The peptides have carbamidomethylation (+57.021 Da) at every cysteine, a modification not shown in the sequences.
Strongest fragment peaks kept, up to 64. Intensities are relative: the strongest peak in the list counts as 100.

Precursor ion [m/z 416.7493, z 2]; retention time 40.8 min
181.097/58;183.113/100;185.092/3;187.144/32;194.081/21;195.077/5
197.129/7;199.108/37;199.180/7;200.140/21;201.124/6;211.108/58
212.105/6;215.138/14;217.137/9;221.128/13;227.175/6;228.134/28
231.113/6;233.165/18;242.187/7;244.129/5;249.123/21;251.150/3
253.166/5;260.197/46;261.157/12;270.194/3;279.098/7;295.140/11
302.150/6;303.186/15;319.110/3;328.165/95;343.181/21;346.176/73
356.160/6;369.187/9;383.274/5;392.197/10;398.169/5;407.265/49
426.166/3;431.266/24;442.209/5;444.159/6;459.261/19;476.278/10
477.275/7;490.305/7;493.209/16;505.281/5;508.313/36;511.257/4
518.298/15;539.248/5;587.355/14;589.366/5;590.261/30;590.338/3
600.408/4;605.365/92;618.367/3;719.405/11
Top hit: LNPTFLK
Certainty: 99%
Modifications: none; Theoretical neutral mass: 831.4854 Da; Precursor error: -1.7 ppm; Explained intensity: 48%; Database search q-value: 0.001; Species: Leishmania mexicana
Interpreted peaks: y2 +LK = 260.197, y3 +F = 407.265, y4 +T = 508.313, y5 +P = 605.365, y5^2 = 303.186, y6 +N = 719.405, b2 +LN = 228.134, y2-H2O = 242.187, y4-H2O = 490.305, y5-H2O = 587.355, b2-NH3 = 211.108, a2 = 200.140, internal-PTF-H2O = 328.165, internal-PTF = 346.176, internal-PTFL = 459.261

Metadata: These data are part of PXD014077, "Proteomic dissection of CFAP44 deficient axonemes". Source species: Leishmania mexicana MHOM/GT/2001/U1103. Promastigotes extracted with 1% octylglucoside, then 1M NaCl; flagellar skeletons purified by sucrose gradient centrifugation; FASP tryptic digestion; LC-MS/MS on Q Exactive; label-free quantitation (SINQ). Sample details: strain: MHOM/GT/2001/U1103 Cas9 T7; material: flagellar skeletons (axonemes) of promastigotes; genotype: parental (Cas9 T7); extract: detergent- and salt-insoluble flagellar skeleton fraction. Protease: trypsin. Which instrument and fragmentation? Q Exactive and HCD.